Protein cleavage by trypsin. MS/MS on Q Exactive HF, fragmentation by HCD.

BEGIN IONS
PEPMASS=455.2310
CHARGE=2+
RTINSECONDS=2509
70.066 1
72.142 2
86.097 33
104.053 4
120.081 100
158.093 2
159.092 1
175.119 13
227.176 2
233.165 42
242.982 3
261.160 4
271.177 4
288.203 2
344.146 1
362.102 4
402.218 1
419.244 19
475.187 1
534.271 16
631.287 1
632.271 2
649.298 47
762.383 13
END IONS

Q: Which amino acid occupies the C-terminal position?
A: The residue is arginine (R).

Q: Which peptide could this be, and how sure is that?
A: FLDDMLR
Confidence: 99%
Other candidates: none

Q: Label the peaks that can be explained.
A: 120.08 is imm F | 649.30 is y5 | 233.17 is a2 | 86.10 is imm L/I | 419.24 is y3 | 534.27 is y4 | 175.12 is y1 | 762.38 is y6 | 362.10 is int. DDM | 271.18 is y2-NH3 | 261.16 is b2 | 104.05 is imm M | 288.20 is y2 | 632.27 is y5-NH3 | 158.09 is y1-NH3 | 402.22 is y3-NH3 | 475.19 is int. LDDM | 631.29 is y5-H2O | 344.15 is int. LDD